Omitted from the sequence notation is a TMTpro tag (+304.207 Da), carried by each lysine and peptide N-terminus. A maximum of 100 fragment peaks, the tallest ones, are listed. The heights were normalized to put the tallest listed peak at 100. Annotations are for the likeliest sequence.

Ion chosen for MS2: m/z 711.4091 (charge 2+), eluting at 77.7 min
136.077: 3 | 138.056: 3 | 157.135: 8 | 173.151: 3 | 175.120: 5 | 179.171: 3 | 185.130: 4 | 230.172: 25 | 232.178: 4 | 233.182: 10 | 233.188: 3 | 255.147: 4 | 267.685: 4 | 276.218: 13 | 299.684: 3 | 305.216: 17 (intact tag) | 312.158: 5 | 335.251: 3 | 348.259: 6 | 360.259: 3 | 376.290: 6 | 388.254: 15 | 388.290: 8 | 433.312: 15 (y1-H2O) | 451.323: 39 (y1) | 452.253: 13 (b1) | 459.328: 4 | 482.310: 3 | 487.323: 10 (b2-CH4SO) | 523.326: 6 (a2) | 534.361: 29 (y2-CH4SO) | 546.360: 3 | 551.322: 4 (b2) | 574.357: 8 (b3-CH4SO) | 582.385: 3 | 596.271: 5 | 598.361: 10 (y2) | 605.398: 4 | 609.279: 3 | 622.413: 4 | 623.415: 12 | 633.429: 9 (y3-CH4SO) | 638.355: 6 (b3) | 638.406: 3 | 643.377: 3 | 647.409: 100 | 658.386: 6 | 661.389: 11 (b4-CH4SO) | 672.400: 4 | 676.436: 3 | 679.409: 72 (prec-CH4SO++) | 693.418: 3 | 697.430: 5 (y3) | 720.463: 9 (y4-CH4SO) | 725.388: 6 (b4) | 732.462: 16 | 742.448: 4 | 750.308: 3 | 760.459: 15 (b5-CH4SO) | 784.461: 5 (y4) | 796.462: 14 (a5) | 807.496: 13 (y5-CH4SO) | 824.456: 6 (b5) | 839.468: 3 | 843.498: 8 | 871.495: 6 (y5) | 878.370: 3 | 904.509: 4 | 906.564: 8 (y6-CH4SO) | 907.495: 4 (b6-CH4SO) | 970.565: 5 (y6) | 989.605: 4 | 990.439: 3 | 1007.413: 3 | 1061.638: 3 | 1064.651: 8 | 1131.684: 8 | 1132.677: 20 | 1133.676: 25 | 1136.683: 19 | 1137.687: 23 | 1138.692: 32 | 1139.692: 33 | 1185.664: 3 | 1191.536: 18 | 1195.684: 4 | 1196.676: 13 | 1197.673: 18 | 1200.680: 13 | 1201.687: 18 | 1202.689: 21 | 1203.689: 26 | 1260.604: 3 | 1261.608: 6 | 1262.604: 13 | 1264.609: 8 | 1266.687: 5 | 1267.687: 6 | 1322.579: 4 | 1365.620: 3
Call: M(ox)VSSVM(ox)K (90%)
Formula: C48[13C]14H110N10[15N]4O18S2 | Theoretical neutral mass: 1420.7915 Da | Backbone bonds with an ion: 6 of 6 | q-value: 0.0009 | Order not fixed by the main ion series: none

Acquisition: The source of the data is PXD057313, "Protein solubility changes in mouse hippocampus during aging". The specimen is from Mus musculus. Hippocampal tissue fractions run on short gels, in-gel trypsin digestion, TMT18-plex labelling, pooled, basic pH RP fractionation, nano C18 90 min gradient LC-MS/MS on Orbitrap Exploris 480, data-dependent HCD. Sample details: run type: fraction series; material: hippocampus; fraction: 14. Proteolysis was carried out with trypsin. Acquisition details: instrument Orbitrap Exploris 480, fragmentation HCD.